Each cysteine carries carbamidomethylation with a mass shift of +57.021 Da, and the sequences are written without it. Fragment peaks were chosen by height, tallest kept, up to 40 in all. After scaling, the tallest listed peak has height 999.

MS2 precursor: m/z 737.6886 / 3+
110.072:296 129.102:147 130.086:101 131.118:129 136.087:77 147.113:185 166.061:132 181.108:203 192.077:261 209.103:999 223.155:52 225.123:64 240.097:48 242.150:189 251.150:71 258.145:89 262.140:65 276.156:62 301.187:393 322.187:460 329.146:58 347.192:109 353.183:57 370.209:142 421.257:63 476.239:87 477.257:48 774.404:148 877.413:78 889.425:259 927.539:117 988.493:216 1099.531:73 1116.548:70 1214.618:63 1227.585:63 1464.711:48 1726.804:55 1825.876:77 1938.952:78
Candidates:
- AHLVFDM[Oxidation]HQQVDGLQEAEK, high
Calculated mass: 2210.0426 Da; Mass error: +0.6 ppm; Matched intensity: 72%; Bond coverage: 11 of 18; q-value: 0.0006
Assigned peaks:
- b2, 209.103
- b3, 322.187
- imm(H), 110.072
- y8, 889.425
- y9, 988.493
- a2, 181.108
- internal-LQ, 242.150
- y1, 147.113
- y7, 774.404
- y1-H2O, 129.102
- y3, 347.192
- y1-NH3, 130.086
- y2-H2O, 258.145
- y4, 476.239
- y17-CH4SO, 1938.952
- y16-CH4SO, 1825.876
- y10-NH3, 1099.531
- internal-HL, 251.150
- y10, 1116.548
- b4, 421.257
- y11-NH3, 1227.585
- y2, 276.156
- internal-QEA, 329.146
- y15-CH4SO, 1726.804
- internal-HL-CO, 223.155
- y13-CH4SO, 1464.711

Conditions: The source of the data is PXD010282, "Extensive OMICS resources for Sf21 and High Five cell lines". Species listed for the study: Spodoptera frugiperda and Trichoplusia ni. Recorded for this sample: strain: Sf21; material: cells; extract: tryptic peptides, high pH reversed-phase prefractionated; method: MaxQuant Andromeda peak list, HCD FTMS. Protease: trypsin. Where isotope peaks gave a fragment's charge, it was converted to its singly charged m/z.